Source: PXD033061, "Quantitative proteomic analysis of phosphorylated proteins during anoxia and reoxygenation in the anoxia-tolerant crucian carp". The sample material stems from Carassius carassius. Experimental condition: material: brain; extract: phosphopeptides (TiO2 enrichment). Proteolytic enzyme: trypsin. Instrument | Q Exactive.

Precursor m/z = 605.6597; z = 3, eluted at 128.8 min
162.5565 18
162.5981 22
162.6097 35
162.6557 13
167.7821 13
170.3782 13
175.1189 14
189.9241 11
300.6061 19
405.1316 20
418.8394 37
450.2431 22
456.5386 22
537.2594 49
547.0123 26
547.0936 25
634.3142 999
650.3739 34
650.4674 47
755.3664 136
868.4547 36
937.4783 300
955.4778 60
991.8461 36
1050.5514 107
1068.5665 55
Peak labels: 175.1189: y1, 537.2594: y5, 634.3142: y6, 755.3664: b6, 868.4547: b7, 937.4783: b8-H2O, 955.4778: b8, 1050.5514: b9-H2O, 1068.5665: b9
Putative peptide: IEHDFLLSLLPSSSTR (prob. 90%)
Matched intensity: 81% | Backbone bonds with an ion: 7 of 15 | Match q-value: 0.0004 | Residues the ladder does not order: I1-L6, S12-T15